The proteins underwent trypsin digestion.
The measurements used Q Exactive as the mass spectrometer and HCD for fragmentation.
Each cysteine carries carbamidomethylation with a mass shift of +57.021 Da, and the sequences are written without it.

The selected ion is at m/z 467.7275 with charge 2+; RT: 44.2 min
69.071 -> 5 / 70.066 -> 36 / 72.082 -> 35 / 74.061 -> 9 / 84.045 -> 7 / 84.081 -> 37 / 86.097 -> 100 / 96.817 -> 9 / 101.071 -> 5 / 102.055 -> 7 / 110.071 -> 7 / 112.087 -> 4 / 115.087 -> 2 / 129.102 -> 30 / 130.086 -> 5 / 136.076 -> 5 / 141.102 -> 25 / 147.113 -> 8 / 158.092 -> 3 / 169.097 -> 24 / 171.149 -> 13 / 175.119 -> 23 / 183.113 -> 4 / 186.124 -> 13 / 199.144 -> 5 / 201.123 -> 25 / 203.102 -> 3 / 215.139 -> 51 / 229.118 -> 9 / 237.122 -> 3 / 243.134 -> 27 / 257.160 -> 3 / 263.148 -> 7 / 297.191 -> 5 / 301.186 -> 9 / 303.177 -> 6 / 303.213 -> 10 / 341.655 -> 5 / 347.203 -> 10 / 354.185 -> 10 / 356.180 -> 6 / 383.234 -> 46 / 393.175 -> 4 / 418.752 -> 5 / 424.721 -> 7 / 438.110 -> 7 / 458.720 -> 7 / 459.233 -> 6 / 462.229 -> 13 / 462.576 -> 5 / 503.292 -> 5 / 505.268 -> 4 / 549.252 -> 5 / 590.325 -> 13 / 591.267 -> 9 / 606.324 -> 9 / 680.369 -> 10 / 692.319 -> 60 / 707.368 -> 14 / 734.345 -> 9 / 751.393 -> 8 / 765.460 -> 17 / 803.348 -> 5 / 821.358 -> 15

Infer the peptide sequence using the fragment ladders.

Precursor: m/z 467.7275; charge: 2+; neutral mass: 933.440 Da.

Starting from water plus a proton (19.018), the y series reads from the C-terminus:
y1 175.119: +156.101 = R
y3 347.203: +172.084 = a mass that would fit A + T
y4 462.229: +115.026 = D
y5 591.267: +129.038 = E
y6 692.319: +101.052 = T
y7 821.358: +129.039 = E
Step from the last y ion to MH+: 113.09 = L/I

From these steps alone: LETED[172.084]R. I and L are not distinguished.

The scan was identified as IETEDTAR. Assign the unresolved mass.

TA weighs 172.085, for the gap of 172.084.
The peptide's calculated mass is 933.440 Da.

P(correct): 0.99
Peak labels: {"imm T": 74.061, "imm E-H2O": 84.045, "imm L/I": 86.097, "imm E": 102.055, "imm R-NH3": 112.087, "y1-NH3+": 158.092, "y1+": 175.119, "a2+": 215.139, "b2+": 243.134, "y3+": 347.203, "p-H2O++": 458.720, "y4+": 462.229, "y5+": 591.267, "y6+": 692.319, "y7-H2O+": 803.348, "y7+": 821.358}